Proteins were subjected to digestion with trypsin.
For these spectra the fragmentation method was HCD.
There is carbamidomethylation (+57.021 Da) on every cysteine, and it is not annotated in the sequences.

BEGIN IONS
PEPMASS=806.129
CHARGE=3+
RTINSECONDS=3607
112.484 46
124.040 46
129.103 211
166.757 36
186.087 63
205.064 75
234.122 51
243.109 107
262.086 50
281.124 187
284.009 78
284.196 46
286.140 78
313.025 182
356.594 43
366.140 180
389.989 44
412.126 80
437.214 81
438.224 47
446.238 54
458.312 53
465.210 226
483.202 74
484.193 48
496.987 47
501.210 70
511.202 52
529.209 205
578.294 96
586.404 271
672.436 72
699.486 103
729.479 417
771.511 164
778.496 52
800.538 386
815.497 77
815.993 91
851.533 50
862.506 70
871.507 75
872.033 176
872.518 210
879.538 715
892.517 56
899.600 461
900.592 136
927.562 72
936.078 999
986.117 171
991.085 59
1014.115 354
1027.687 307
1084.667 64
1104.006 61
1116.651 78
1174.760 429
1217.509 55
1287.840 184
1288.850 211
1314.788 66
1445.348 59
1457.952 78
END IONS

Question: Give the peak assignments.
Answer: y5 586.40, y6 +L 699.49, y7 +T 800.54, y8 +V 899.60, y9 +K 1027.69, y10 +F 1174.76, y11 +L 1287.84, y13 +GL 1457.95, y13²⁺ 729.48, y16²⁺ +GQD 879.54, y17²⁺ +I 936.08, y19²⁺ +GV 1014.12, b2 +AN 186.09, b3 +G 243.11, y1-H2O 129.10, y14-NH3²⁺ 778.50, y17-NH3²⁺ 927.56, b6-NH3 529.21, GM[+15.9949] internal 205.06, GM[+15.9949]G internal 262.09, GLL internal 284.20, DGL internal 286.14, y11 M+1 1288.85

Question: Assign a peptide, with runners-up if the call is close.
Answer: ANGM[+15.9949]GVIGQDGLLFKVTLGLIRK (confident)